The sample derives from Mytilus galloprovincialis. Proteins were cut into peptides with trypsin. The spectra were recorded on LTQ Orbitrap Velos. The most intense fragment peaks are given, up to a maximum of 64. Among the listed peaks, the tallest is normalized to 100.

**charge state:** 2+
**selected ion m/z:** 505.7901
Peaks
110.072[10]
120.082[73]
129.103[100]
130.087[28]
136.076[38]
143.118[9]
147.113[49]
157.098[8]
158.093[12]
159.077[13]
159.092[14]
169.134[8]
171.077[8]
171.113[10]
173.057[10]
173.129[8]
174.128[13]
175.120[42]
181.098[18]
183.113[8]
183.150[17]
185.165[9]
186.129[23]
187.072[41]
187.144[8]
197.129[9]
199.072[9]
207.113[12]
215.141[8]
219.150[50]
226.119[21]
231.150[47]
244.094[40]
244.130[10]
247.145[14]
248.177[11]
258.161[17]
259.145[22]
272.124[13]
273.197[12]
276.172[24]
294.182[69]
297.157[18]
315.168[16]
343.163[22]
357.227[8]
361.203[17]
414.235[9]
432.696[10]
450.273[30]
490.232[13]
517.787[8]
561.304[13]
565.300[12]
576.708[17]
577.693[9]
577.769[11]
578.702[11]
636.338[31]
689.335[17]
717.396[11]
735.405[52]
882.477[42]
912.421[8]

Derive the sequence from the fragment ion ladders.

For the precursor at m/z 505.7901 in charge state 2+, the neutral mass is 1009.566 Da.

Reading the y ions from the C-terminus, with water plus a proton (19.018) as the start:
y1 147.113: +128.095 = K
y2 294.182: +147.069 = F
y 450.273: +156.091 = tentatively R, or G + V, order unknown
y 565.300: +115.027 = D
y 636.338: +71.038 = A
y 735.405: +99.067 = V
y 882.477: +147.072 = F
From: last y ion; to: whole peptide (MH+); difference: 128.10 = K

From a start of one proton (1.007), the b ions read from the N-terminal end:
b2 276.172: +275.165 = tentatively F + K, order unknown
b 561.304: +285.132 = tentatively E + R, or V + W, order unknown
b 717.396: +156.092 = tentatively R, or G + V, order unknown
Subtract the last b ion from the whole peptide (MH+, less water): 275.17 = tentatively F + K, order unknown

Partial sequence: KFVAD<gap 156.092>FK.

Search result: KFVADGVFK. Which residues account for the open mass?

156.092: GV, 156.090 by calculation
Its calculated mass is 1009.560 Da, and the precursor gives 1009.566.

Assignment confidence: 0.99
Explained peaks: 120.082 [immonium F] | 129.103 [y1-H2O] | 130.087 [y1-NH3] | 147.113 [y1] | 244.094 [internal ADG] | 248.177 [a2] | 258.161 [b2-H2O] | 259.145 [b2-NH3] | 272.124 [internal DGV] | 276.172 [b2] | 294.182 [y2] | 343.163 [internal VADG] | 357.227 [b3-H2O] | 450.273 [y4] | 561.304 [b5] | 565.300 [y5] | 636.338 [y6] | 717.396 [b7] | 735.405 [y7] | 882.477 [y8]